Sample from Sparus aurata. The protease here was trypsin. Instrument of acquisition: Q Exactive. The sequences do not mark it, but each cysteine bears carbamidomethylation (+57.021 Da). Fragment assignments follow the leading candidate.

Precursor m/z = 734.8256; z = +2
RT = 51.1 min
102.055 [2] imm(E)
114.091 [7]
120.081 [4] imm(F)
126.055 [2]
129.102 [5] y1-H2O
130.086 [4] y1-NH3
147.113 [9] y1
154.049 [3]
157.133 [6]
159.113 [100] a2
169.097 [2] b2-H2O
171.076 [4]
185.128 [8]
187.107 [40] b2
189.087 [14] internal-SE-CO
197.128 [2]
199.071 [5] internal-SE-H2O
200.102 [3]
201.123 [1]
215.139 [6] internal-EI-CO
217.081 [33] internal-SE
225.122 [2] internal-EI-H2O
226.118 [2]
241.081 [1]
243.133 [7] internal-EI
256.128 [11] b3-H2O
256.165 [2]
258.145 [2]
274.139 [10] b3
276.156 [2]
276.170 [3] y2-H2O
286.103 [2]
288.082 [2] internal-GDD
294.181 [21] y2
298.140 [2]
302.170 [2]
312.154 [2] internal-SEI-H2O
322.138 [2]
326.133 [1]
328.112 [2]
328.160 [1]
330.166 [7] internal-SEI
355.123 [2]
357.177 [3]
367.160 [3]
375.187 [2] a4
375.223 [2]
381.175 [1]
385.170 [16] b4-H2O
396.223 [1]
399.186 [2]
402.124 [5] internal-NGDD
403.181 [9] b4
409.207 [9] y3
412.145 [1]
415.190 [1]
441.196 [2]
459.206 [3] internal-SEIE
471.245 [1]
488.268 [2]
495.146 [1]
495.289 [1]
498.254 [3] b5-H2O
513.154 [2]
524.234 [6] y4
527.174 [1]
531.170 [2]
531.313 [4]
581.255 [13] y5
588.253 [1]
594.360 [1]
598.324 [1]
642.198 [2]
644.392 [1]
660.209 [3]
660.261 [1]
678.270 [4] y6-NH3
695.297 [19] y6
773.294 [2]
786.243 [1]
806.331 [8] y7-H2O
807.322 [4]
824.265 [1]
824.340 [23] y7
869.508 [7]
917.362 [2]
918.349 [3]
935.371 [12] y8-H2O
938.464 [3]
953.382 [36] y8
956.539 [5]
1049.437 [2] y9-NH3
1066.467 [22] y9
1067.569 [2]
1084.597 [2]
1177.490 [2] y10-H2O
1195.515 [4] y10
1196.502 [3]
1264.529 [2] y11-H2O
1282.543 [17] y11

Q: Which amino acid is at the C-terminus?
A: Lysine [K].

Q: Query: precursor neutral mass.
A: It comes to 1467.637 Da, via (m/z − 1.00728) × 2.

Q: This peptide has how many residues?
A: Its length is 13 residues.

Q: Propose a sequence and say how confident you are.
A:
1) SVSEIEENGDDFK (confidence 99%)